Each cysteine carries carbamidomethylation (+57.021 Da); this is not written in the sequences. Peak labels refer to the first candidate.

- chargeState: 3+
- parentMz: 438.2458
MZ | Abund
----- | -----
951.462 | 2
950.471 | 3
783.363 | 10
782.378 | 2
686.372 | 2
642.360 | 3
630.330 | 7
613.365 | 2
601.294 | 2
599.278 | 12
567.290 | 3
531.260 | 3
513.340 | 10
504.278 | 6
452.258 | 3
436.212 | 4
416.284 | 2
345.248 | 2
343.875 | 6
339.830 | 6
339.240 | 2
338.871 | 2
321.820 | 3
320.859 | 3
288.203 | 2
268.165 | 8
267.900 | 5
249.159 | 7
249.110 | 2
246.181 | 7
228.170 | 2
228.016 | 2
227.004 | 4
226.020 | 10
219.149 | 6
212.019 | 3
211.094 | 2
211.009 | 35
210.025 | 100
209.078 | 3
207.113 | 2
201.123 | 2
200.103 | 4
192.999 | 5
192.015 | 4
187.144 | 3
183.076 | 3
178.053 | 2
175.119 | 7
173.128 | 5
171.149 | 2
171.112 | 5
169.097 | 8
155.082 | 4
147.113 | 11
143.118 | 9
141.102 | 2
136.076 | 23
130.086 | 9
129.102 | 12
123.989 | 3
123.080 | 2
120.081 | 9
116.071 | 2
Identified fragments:
y1 +K	147.113
y2 +V	246.181
y3 +V	345.248
y3²⁺	173.128
y4 +A	416.284
y5 +P	513.340
b2 +QA	200.103
y1-H2O	129.102
y1-NH3	130.086
y2-H2O	228.170
b2-NH3	183.076
b4-NH3	452.258
b5-NH3	567.290
b7-H2O	782.378
b7-NH3	783.363
b9-H2O	950.471
Top candidate: QALRDTDPAVVK - secure, 99%
Calculated monoisotopic mass: 1311.7147 Da
Precursor mass error: +0.7 ppm
Explained intensity: 20%
Backbone bonds with an ion: 6 of 11
Measured neutral mass: 1311.716 Da

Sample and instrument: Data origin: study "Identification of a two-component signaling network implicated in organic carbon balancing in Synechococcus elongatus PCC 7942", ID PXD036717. The biological material was derived from Synechococcus elongatus PCC 7942 = FACHB-805. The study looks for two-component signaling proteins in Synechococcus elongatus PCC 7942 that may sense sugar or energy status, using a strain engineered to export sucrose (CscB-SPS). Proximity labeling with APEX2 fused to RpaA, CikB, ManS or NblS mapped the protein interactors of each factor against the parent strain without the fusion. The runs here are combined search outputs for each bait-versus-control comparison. Experimental condition: strain: PCC 7942; material: cells; genotype: sucrose export strain (CscB-SPS); extract: streptavidin-enriched biotinylated proteins; comparison: NblS-APEX2 bait versus parent strain without fusion. The protease here was trypsin. The peptides were measured on Q Exactive. Peaks come from MaxQuant's processed lists, in which most multiply charged fragments are given as 1+.